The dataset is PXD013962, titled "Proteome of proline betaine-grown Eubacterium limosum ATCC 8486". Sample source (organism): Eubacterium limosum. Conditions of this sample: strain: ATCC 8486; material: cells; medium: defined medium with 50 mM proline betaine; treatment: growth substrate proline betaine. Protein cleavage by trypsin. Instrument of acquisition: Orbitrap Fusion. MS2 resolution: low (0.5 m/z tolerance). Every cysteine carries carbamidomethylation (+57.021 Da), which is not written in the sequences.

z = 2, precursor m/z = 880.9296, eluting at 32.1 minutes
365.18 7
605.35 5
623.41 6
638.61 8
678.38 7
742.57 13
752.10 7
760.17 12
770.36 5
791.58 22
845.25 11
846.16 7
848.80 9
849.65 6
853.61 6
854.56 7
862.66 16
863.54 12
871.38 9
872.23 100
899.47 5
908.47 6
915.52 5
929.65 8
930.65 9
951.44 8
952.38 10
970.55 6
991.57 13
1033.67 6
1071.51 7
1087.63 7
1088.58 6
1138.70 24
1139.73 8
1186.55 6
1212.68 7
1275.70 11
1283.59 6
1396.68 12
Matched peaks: 365.18 y3 +MSK, 678.38 y6 +EAI, 791.58 y7 +L, 862.66 y8 +A, 991.57 y9 +E, 1138.70 y10 +F, 1275.70 y11 +H, 638.61 y11++, 760.17 y13++ +NE, 623.41 b5, 770.36 b6 +F, 899.47 b7 +E, 970.55 b8 +A, 1212.68 b10 +LE, 1283.59 b11 +A, 1396.68 b12 +I, 605.35 b5-H2O, 952.38 b8-H2O, 742.57 a6, 872.23 precursor-H2O++, 863.54 y8 isotope, 1139.73 y10 isotope
Shortlist:
1) EINEHFEALEAIMSK (prob. 99%)
Chemical formula: C77H121N19O26S | Calculated mass: 1759.8451 Da | Matched intensity: 71% | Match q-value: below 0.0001